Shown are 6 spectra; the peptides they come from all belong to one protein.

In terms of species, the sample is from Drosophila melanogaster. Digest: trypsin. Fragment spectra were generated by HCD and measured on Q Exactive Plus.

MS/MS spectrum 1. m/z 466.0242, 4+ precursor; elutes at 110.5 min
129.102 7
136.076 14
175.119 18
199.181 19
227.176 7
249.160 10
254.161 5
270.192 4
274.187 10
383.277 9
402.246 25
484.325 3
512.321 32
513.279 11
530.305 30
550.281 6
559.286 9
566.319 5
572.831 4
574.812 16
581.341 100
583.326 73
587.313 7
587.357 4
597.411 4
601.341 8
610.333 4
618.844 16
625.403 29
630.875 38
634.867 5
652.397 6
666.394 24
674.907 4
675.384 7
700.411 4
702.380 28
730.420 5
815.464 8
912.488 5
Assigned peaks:
y1: 175.119
y2: 274.187
y3: 402.246
y4: 530.305
y5: 601.341
y6: 700.411
y8: 912.488
y10++: 583.326
y11++: 618.844
y12++: 675.384
b2: 270.192
b3: 383.277
b4: 512.321
b5: 625.403
b10++: 581.341
b11++: 630.875
b12++: 666.394
b13++: 730.420
y4-NH3: 513.279
y10-NH3++: 574.812
y11-NH3++: 610.333
b10-NH3++: 572.831
a4: 484.325
a5: 597.411
LL-CO internal: 199.181
LL internal: 227.176
PR internal: 254.161
ID: RLLELAPRPDVAQQVR
Probability: 99%

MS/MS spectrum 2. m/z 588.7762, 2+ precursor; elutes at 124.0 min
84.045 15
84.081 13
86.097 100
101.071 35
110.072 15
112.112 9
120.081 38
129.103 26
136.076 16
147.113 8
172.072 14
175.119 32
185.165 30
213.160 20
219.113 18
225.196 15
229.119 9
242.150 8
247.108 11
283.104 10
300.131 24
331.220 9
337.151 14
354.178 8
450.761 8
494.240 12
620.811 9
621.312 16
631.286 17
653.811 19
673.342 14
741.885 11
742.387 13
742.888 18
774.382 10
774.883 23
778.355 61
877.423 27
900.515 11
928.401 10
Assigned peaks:
y1: 175.119
y4: 631.286
y5: 778.355
y6: 877.423
b2: 172.072
b3: 300.131
y7-H2O++: 494.240
b3-NH3: 283.104
LD internal: 229.119
immonium Q-NH3: 84.045
immonium L/I: 86.097
immonium Q: 101.071
immonium F: 120.081
ID: GNQVFC(+125.05)LDR
Probability: 99%

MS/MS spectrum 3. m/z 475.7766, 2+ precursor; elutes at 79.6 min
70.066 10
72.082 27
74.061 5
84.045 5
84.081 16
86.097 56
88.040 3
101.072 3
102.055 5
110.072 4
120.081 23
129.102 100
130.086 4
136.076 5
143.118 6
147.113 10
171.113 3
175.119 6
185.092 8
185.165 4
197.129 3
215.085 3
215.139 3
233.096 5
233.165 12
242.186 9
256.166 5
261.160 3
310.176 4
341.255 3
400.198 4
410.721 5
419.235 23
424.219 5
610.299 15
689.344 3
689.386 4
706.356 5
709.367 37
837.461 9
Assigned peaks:
y1: 147.113
y2: 310.176
y3: 424.219
y4: 610.299
y5: 709.367
y6: 837.461
y6++: 419.235
b2: 242.186
b3: 341.255
y1-H2O: 129.102
y1-NH3: 130.086
y6-NH3++: 410.721
VWN internal: 400.198
immonium V: 72.082
immonium K-NH3: 84.081
immonium L/I: 86.097
immonium Y: 136.076
ID: IKVWNYK
Probability: 99%

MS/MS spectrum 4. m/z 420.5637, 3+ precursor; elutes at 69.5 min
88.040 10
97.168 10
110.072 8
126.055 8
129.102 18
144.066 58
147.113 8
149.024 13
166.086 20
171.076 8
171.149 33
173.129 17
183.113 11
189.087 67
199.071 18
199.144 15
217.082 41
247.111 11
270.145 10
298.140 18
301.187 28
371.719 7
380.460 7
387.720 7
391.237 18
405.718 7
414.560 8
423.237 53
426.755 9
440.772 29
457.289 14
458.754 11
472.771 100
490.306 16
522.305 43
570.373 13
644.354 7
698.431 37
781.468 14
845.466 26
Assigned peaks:
y1: 147.113
y3: 301.187
y4: 457.289
y5: 570.373
y6: 698.431
y7: 845.466
y7++: 423.237
y8++: 472.771
y9++: 522.305
b2: 217.082
y1-H2O: 129.102
y7-CH4SO: 781.468
y7-CH4SO++: 391.237
y8-CH4SO++: 440.772
y9-CH4SO++: 490.306
b2-H2O: 199.071
b3-H2O: 298.140
a1: 88.040
a2: 189.087
p-H2O+++: 414.560
VV-CO internal: 171.149
VV internal: 199.144
VM(+15.99) internal: 247.111
ID: DTVVM(+15.99)QLRPGK
Probability: 99%

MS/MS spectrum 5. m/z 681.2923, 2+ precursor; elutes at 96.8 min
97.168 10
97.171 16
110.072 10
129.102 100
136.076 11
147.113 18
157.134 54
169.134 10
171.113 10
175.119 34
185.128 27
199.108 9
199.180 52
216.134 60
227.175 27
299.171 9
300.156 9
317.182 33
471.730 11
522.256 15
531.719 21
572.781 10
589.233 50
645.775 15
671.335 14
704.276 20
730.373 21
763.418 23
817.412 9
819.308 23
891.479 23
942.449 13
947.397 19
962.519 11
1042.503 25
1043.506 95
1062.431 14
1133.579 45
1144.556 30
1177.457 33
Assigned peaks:
y1: 175.119
y4: 704.276
y5: 819.308
y6: 947.397
y7: 1062.431
y7++: 531.719
y8: 1177.457
y8++: 589.233
y9++: 645.775
b2: 185.128
b3: 300.156
a2: 157.134
ID: ALDDKDC(+125.05)WDR
Probability: 99%
Likely also present: LLGNAQSSTELVK, charge 2, m/z 680.38; its peaks: y1 147.113, b2 227.175, y7 763.418, y8 891.479, y9 962.519, y11 1133.579

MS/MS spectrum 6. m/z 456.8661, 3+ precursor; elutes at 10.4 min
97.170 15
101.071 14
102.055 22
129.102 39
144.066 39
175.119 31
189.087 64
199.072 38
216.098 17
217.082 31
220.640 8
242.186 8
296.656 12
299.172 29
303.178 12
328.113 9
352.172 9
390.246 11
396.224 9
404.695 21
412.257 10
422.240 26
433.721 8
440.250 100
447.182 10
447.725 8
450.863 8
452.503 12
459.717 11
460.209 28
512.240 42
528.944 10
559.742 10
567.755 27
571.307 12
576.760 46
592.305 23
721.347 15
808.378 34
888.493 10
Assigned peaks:
y1: 175.119
y3: 390.246
y5: 592.305
y5++: 296.656
y6: 721.347
y7: 808.378
y7++: 404.695
y9++: 512.240
y10++: 576.760
b2: 217.082
y6-H2O++: 352.172
y8-H2O++: 459.717
y8-NH3++: 460.209
y10-H2O++: 567.755
b2-H2O: 199.072
b3-H2O: 328.113
a2: 189.087
p-H2O+++: 450.863
SQ internal: 216.098
immonium Q: 101.071
immonium E: 102.055
ID: DTESQSESDSKR
Probability: 99%

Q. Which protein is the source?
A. Coatomer subunit alpha (alphaCOP, O77285).

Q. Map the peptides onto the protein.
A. IKVWNYK (75-81), DTVVMQLRPGK (354-364), DTESQSESDSKR (401-412), GNQVFCLDR (574-582), ALDDKDCWDR (666-675), RLLELAPRPDVAQQVR (1137-1152).

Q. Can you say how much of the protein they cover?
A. 65 out of 1234 residues (5%).